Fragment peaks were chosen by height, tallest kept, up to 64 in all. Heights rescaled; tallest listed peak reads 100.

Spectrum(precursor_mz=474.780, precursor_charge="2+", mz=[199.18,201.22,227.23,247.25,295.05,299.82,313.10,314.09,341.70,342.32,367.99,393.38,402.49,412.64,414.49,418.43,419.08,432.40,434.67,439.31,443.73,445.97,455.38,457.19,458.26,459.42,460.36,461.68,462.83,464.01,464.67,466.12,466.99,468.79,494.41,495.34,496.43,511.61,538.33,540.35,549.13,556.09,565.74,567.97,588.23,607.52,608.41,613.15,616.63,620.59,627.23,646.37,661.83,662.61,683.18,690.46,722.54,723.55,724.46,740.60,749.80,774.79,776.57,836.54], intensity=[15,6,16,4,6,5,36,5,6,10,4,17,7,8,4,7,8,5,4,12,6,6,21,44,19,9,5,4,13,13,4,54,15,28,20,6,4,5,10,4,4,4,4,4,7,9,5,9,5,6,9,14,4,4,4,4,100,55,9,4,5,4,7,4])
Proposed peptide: IIDLTAFR, probability 0.99
Modifications: none
Chemical formula: C44H73N11O12
Theoretical neutral mass: 947.5440 Da
Explained intensity: 43%
Bonds covered: 4 of 7
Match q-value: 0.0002
Precursor neutral mass: 947.545 Da
Stretches of unproven order: A6-R8
Fragment assignments: 199.18 is a2, 227.23 is b2, 342.32 is b3, 393.38 is y3, 455.38 is b4, 466.12 is parent-H2O^2, 494.41 is y4, 495.34 is y4 M+1, 607.52 is y5, 608.41 is y5 M+1, 722.54 is y6, 723.55 is y6 M+1

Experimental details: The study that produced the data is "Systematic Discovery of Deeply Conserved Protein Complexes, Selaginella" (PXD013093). Source organism: Selaginella moellendorffii. Protease: trypsin. Instrument of acquisition: Orbitrap Fusion Lumos. Fragment tolerance: 0.5 m/z.